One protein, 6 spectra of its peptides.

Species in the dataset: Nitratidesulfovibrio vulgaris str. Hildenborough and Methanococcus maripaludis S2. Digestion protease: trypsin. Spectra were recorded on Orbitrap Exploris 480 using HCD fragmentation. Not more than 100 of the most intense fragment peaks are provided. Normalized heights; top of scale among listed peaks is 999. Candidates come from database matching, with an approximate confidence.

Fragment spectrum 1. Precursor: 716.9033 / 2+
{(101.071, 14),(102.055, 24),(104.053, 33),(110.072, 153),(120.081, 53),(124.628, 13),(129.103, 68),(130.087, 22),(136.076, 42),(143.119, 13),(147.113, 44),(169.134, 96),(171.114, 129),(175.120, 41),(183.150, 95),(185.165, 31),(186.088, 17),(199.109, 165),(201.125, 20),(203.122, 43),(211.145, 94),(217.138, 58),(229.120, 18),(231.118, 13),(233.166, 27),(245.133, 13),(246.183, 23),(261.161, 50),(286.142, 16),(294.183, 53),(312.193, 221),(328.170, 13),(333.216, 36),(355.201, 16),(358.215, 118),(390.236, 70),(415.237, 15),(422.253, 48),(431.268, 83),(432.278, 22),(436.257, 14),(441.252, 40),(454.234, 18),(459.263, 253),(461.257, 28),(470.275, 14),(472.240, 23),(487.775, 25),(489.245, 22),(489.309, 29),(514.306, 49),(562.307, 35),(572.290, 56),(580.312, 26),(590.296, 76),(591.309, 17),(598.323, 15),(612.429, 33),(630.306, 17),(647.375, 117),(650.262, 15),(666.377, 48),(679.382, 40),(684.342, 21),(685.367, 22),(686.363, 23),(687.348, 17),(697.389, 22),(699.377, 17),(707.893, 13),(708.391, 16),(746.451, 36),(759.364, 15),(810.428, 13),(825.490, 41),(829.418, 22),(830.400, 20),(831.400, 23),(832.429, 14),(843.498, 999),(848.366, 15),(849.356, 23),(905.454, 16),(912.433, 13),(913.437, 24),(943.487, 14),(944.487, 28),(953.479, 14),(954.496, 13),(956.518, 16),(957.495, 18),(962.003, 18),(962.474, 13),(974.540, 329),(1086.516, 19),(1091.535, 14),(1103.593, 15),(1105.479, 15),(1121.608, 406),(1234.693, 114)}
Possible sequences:
- TPIFMPVGTVGSVK - 99%
Annotation: Imm-M (104.053); Imm-F (120.081); y1-H2O (129.103); y1-NH3 (130.087); y1 (147.113); a2 (171.114); internal PI-CO (183.150); b2 (199.109); internal TV (201.125); internal PI (211.145); internal IF-CO (233.166); y2 (246.183); internal IF (261.161); b3-H2O (294.183); b3 (312.193); internal MPV (328.170); y3 (333.216); internal PVGT (355.201); internal PIF (358.215); y4 (390.236); y9 2+ (422.253); a4 (431.268); b4-H2O (441.252); b4 (459.263); y10 2+ (487.775); y5 (489.309); b5-H2O (572.290); y7 (647.375); y13 2+ (666.377); prec-H2O 2+ (707.893); prec-NH3 2+ (708.391); y8 (746.451); y9-H2O (825.490); y9 (843.498); b9 (944.487); y10 (974.540); y11-H2O (1103.593); y11 (1121.608); y12 (1234.693)

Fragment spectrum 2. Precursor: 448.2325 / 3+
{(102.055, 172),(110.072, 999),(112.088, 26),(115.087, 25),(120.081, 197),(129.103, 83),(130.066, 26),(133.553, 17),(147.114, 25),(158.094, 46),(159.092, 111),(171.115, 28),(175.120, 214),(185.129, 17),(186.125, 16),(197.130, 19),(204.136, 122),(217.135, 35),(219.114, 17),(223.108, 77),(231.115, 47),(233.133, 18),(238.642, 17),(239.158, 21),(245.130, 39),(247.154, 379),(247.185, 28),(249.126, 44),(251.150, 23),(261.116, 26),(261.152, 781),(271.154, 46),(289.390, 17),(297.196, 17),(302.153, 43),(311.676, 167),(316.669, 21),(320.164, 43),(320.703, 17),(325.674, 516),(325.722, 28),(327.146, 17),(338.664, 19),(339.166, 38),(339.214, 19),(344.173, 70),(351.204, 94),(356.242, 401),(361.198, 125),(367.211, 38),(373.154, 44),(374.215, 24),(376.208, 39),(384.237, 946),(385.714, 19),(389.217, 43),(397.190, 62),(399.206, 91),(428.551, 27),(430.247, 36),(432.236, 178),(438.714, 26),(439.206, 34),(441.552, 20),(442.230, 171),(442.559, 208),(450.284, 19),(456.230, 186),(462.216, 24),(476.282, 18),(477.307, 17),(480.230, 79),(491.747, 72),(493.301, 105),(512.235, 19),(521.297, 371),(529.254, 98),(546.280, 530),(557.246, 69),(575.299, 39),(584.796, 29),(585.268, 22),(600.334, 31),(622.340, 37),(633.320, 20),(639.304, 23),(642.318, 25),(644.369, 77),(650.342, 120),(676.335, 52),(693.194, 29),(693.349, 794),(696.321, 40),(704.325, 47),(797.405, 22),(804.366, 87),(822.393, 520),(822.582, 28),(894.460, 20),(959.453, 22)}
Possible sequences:
- RGGLHEFNAWR - 99%
Annotation: Imm-E (102.055); Imm-H (110.072); Imm-R-NH3 (112.088); Imm-F (120.081); y1-NH3 (158.094); Imm-W (159.092); internal GL (171.115); y1 (175.120); internal LH (251.150); b5 2+ (261.152); b3 (271.154); b6-H2O 2+ (316.669); b6 2+ (325.674); y5-NH3 2+ (338.664); y2-NH3 (344.173); a4 (356.242); y2 (361.198); b4-NH3 (367.211); b4 (384.237); b7 2+ (399.206); y3 (432.236); prec-H2O 3+ (442.230); prec-NH3 3+ (442.559); b8 2+ (456.230); y7 2+ (480.230); b9 2+ (491.747); a5 (493.301); b5 (521.297); y4-NH3 (529.254); y4 (546.280); b6 (650.342); y5 (693.349); b7 (797.405); y6 (822.393); y7 (959.453)

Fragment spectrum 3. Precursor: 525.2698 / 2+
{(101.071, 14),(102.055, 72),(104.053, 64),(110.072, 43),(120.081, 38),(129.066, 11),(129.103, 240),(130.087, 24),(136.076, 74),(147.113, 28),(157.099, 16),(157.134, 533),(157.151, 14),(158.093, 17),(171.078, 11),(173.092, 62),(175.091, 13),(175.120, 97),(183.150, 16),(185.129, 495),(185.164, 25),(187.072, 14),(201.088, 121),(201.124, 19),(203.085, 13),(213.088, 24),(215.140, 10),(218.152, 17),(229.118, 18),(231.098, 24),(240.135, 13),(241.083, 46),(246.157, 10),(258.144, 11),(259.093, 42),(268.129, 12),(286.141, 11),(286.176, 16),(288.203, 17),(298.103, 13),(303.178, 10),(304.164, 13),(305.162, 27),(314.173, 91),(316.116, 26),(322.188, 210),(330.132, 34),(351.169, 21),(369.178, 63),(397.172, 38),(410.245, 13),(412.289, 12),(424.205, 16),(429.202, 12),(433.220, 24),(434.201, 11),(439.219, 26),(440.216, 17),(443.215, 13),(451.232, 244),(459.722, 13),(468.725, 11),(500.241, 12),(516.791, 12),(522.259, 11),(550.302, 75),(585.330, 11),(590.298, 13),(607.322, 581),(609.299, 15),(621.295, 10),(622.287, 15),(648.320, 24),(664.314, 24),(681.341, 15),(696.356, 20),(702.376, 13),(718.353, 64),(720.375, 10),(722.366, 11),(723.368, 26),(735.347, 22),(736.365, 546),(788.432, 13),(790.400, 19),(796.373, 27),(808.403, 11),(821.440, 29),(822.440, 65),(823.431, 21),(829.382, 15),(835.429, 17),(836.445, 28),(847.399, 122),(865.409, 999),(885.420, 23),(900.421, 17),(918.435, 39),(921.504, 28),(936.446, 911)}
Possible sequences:
- IAEEGVEFR - 99%
Annotation: Imm-E (102.055); Imm-F (120.081); internal GV-CO (129.103); internal GV (157.099); a2 (157.134); y1-NH3 (158.093); internal AE-CO (173.092); y1 (175.120); b2 (185.129); internal EG (187.072); internal AE (201.088); internal VE-CO (201.124); internal VE (229.118); internal EE-CO (231.098); internal EE-H2O (241.083); internal EE (259.093); internal EGV-H2O (268.129); internal EGV (286.141); a3 (286.176); internal EEG-H2O (298.103); y5 2+ (304.164); y2-NH3 (305.162); b3 (314.173); internal EEG (316.116); y2 (322.188); internal AEE (330.132); y7-H2O 2+ (424.205); y3-H2O (433.220); y3-NH3 (434.201); b4 (443.215); y3 (451.232); y8-H2O 2+ (459.722); y8 2+ (468.725); b5 (500.241); y4 (550.302); y5-NH3 (590.298); y5 (607.322); y6-H2O (718.353); y6 (736.365); y7-H2O (847.399); y7 (865.409); y8-H2O (918.435); y8 (936.446)

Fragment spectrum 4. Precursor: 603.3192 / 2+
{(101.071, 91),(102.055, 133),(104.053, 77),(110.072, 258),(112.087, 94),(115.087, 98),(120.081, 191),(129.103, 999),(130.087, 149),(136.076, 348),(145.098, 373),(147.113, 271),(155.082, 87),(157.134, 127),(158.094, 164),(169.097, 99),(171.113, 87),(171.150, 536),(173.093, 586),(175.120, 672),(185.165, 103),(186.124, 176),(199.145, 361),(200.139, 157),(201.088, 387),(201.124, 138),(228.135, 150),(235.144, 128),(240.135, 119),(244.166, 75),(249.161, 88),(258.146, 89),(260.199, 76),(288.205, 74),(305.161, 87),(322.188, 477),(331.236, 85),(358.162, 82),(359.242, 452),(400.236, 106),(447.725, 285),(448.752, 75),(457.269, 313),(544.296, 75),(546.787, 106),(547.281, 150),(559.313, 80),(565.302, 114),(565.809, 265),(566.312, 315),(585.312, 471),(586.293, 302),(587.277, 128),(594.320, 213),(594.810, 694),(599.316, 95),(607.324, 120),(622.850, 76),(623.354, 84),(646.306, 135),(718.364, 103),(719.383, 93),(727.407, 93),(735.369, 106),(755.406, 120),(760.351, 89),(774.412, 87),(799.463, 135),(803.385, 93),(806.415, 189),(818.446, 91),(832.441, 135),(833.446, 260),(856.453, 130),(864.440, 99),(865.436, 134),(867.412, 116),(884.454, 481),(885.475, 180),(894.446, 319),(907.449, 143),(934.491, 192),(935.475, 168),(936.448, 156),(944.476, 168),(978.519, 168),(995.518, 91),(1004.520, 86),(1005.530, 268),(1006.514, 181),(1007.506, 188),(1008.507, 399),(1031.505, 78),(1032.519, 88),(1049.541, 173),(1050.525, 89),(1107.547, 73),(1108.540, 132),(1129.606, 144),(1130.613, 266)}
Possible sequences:
- RIAEEGVEFR - 99%
Annotation: Imm-E (102.055); Imm-R-NH3 (112.087); Imm-F (120.081); y1-NH3 (158.094); y1 (175.120); y2-NH3 (305.161); y2 (322.188); prec-H2O 2+ (594.320); prec-NH3 2+ (594.810); b5 (599.316); y5 (607.324); y6-H2O (718.364); b7 (755.406); a8 (856.453); b8-NH3 (867.412); b8 (884.454); y8 (936.448); b9 (1031.505); y9-NH3 (1032.519); y9 (1049.541)

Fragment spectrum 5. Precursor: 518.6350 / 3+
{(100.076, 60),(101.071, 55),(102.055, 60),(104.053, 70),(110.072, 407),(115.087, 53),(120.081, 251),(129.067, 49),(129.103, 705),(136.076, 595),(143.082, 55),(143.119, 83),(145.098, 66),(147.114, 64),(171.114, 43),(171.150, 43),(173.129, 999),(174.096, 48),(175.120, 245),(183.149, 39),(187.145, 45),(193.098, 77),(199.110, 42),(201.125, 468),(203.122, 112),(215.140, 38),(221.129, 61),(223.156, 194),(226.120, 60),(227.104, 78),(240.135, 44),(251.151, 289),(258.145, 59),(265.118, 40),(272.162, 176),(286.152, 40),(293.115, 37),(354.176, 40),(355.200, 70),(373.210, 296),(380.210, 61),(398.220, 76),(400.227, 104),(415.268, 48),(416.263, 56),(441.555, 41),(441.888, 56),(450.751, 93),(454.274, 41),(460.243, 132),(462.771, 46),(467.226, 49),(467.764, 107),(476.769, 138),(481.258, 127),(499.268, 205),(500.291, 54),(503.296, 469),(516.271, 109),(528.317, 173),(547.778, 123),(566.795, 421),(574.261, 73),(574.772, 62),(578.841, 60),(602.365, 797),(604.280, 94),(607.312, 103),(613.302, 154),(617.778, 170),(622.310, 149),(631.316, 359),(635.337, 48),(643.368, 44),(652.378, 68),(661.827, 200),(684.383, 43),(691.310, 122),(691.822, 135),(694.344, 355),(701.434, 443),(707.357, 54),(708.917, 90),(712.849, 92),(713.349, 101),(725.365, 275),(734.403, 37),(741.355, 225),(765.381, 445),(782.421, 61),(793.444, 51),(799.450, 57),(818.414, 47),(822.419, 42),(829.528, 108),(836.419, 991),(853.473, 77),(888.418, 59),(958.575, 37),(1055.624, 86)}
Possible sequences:
- HLFTPEKVVSIQR - 99%
Annotation: Imm-Q (101.071); Imm-E (102.055); Imm-H (110.072); Imm-F (120.081); y1 (175.120); a2 (223.156); b2 (251.151); y2-NH3 (286.152); internal PEK (355.200); b3-H2O (380.210); b3 (398.220); y7 2+ (415.268); y3 (416.263); b8-H2O 2+ (467.764); b8 2+ (476.769); b4-H2O (481.258); b4 (499.268); y4 (503.296); y9 2+ (528.317); y10 2+ (578.841); y5 (602.365); y11-H2O 2+ (643.368); y11 2+ (652.378); y6 (701.434); b6-H2O (707.357); y12 2+ (708.917); b6 (725.365); y7 (829.528); y8 (958.575); y9 (1055.624)
Likely also present: SLAASFSPEK [z=2] - y1 (147.114); b2 (201.125); b3 (272.162); y3 (373.210); y4 (460.243); y5 (607.312); y6 (694.344); y7 (765.381); y8 (836.419)

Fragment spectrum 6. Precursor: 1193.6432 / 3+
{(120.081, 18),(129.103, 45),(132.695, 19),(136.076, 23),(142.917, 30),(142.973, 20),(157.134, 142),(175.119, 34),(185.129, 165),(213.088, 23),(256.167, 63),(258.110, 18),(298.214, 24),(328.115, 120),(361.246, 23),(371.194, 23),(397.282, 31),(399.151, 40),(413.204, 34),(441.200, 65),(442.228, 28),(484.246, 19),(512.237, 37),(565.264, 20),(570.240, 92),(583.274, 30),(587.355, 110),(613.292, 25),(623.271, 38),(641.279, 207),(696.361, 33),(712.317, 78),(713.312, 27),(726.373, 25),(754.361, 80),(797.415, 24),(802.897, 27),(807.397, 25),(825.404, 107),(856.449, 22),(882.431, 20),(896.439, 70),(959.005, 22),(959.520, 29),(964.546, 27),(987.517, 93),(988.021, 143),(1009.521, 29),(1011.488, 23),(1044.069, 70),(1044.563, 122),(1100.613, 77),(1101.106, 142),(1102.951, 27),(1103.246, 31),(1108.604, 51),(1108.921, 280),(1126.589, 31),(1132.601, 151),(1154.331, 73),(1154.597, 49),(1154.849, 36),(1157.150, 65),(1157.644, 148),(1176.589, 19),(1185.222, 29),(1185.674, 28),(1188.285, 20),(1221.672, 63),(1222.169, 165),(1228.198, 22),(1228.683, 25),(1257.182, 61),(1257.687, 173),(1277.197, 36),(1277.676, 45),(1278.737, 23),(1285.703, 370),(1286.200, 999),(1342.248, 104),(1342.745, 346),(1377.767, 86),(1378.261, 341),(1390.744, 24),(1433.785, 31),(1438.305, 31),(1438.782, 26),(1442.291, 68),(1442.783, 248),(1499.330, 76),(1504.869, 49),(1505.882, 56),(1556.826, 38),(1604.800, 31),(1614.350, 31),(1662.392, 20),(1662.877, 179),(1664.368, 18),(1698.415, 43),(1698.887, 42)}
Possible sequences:
- AIAPDDLEAIGAEIILGNTYHLYLRPGDELVAR - 99%
Annotation: Imm-Y (136.076); a2 (157.134); y1 (175.119); b2 (185.129); b3 (256.167); internal GAE (258.110); internal PDD (328.115); y7-H2O 2+ (371.194); internal IILG (397.282); internal APDD (399.151); internal PDDL (441.200); internal PGDEL (512.237); b6-H2O (565.264); internal PDDLE (570.240); b6 (583.274); y5 (587.355); internal PDDLEA (641.279); b7 (696.361); b8-H2O (807.397); b8 (825.404); y8 (856.449); b9 (896.439); y16 2+ (959.005); y17 2+ (987.517); y17 2+ isotope (988.021); b10 (1009.521); y18 2+ (1044.069); y18 2+ isotope (1044.563); y19 2+ (1100.613); y19 2+ isotope (1101.106); y10-NH3 (1108.604); y20 2+ (1157.150); y20 2+ isotope (1157.644); y21 2+ (1221.672); y21 2+ isotope (1222.169); y22 2+ (1257.182); y22 2+ isotope (1257.687); y23-NH3 2+ (1277.197); y23 2+ (1285.703); y23 2+ isotope (1286.200); y24 2+ (1342.248); y25 2+ (1377.767); y26-NH3 2+ (1433.785); y26 2+ (1442.291); y30 2+ (1662.392); b17 (1662.877)

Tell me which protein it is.
Queuine tRNA-ribosyltransferase (tgt, Q72E53, Nitratidesulfovibrio vulgaris).

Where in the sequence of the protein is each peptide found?
TPIFMPVGTVGSVK (30-43), AIAPDDLEAIGAEIILGNTYHLYLRPGDELVAR (44-76), RGGLHEFNAWR (77-87), RIAEEGVEFR (107-116), IAEEGVEFR (108-116), HLFTPEKVVSIQR (124-136).

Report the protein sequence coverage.
81 of the 375 residues, or 22%.